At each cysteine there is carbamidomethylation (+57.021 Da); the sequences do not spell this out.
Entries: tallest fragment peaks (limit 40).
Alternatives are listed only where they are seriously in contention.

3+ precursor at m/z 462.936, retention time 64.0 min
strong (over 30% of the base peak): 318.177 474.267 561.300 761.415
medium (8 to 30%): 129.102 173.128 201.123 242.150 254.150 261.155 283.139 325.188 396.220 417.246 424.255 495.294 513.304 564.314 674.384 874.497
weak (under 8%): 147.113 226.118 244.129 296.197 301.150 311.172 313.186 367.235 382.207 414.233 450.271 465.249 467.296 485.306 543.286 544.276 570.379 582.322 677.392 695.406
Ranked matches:
- AGLATVLSISGVGNK	99%
Formula: C60H107N17O20 | Bond coverage: 12 of 14 | Protein: methionine--tRNA ligase (SMACR_05195, A0A8S8ZUZ7) | Protein positions: 486-500 | Taxon: Sordaria macrospora
Annotation:
129.102: y1-18
147.113: y1
173.128: int TV-28
201.123: int TV
242.150: b3
244.129: y2-17
261.155: y2
301.150: y3-17
313.186: b4
318.177: y3
396.220: b5-18
414.233: b5
417.246: y4
474.267: y5
485.306: a6
495.294: b6-18
513.304: b6
543.286: y6-18
544.276: y6-17
561.300: y6
674.384: y7
695.406: b8-18
761.415: y8
874.497: y9

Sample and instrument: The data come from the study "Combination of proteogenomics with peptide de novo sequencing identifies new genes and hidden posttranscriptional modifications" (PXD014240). organism=Sordaria macrospora. Recorded for this sample: strain: R19027 (wild type); genotype: wild type; genome: PRJNA391581; material: mycelium; time: 7 days; medium: BMM liquid medium; method: trypsin digestion, pH 8. The sample was digested using trypsin.